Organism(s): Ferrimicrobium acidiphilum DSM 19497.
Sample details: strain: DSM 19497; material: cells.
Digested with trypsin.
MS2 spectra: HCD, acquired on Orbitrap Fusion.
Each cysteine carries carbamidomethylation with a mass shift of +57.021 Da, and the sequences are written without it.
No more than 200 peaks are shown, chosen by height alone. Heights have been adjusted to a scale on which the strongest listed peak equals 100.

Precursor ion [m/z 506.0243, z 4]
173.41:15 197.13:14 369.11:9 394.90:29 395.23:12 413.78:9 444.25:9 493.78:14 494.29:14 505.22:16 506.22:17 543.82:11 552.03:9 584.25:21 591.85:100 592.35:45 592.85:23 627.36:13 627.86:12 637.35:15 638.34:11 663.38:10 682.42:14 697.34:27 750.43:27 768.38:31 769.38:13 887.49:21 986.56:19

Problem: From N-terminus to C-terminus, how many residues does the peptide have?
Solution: 17 residues.

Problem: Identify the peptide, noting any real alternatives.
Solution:
  M[Oxidation]GHIELAAPVVHIWYLR, 99%

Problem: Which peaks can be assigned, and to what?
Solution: 591.85 y9++, 592.35 y9++ M+1, 768.38 b7, 394.90 y9+++, 697.34 b6, 750.43 y5, 592.85 y9++ M+2, 584.25 b5, 887.49 y6, 986.56 y7, 637.35 y4, 494.29 y7++ M+1, 493.78 y7++, 197.13 int PV, 627.36 y10++, 769.38 b7 M+1, 627.86 y10++ M+1, 395.23 y9+++ M+1, 444.25 y6++

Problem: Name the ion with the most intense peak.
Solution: m/z 591.85 is y9++: the last 9 residues (PVVHIWYLR), charge 2+.

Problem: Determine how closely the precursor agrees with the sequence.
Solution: Compared with the calculated m/z (506.0252), the error amounts to -1.8 ppm.